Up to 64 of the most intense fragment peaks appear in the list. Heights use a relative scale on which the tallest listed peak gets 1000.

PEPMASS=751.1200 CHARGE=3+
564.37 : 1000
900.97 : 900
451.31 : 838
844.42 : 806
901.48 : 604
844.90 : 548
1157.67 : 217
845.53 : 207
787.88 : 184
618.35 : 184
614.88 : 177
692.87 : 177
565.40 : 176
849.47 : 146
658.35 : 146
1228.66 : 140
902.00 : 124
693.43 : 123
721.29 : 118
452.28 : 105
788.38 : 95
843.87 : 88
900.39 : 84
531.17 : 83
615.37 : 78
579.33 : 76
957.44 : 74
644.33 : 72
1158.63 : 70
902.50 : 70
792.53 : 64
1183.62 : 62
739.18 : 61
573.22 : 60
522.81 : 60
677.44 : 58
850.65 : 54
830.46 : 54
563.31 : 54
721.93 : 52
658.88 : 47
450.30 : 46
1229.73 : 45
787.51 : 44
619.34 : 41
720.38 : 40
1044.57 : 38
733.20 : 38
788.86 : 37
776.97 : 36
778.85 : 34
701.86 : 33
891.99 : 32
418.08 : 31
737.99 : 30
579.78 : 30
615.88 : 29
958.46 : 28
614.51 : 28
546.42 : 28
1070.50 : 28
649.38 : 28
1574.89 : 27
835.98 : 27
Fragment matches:
m/z 451.31: y1
m/z 564.37: y2
m/z 677.44: y3
m/z 792.53: y4
m/z 849.47: y5
m/z 618.35: b3
m/z 1044.57: b7
m/z 1157.67: b8
m/z 579.33: b8 2+
m/z 1228.66: b9
m/z 614.88: b9 2+
m/z 658.35: b10 2+
m/z 701.86: b11 2+
m/z 1574.89: b13
m/z 787.88: b13 2+
m/z 844.42: b14 2+
m/z 900.97: b15 2+
m/z 546.42: y2-H2O
m/z 649.38: b10-H2O 2+
m/z 692.87: b11-H2O 2+
m/z 721.29: b12-H2O 2+
m/z 778.85: b13-H2O 2+
m/z 891.99: b15-H2O 2+
m/z 452.28: y1 isotope
m/z 565.40: y2 isotope
m/z 619.34: b3 isotope
m/z 850.65: y5 isotope
m/z 1158.63: b8 isotope
m/z 1229.73: b9 isotope
Sequence: [TMTpro]-VTIPTDLIASSGDIIK[TMTpro] (very strong, 99%)
PTMs: a TMTpro tag on the N-terminus and a TMTpro tag on K16
Theoretical neutral mass: 2250.3332 Da
Bonds covered: 10 of 15
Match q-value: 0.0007
Measured neutral mass: 2250.338 Da
Stretches of unproven order: V1-I3, P4-L7

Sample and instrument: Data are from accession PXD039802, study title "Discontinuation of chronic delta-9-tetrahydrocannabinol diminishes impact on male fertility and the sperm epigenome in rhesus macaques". The origin of the sample is Macaca mulatta. Recorded for this sample: run type: fraction series; material: seminal fluid; mixed conditions: pre-THC, moderate THC, heavy THC and post-discontinuation samples plus pooled reference. The proteins underwent trypsin digestion. MS/MS acquired on Orbitrap Fusion. Low-resolution MS/MS; allow 0.5 m/z on fragment masses.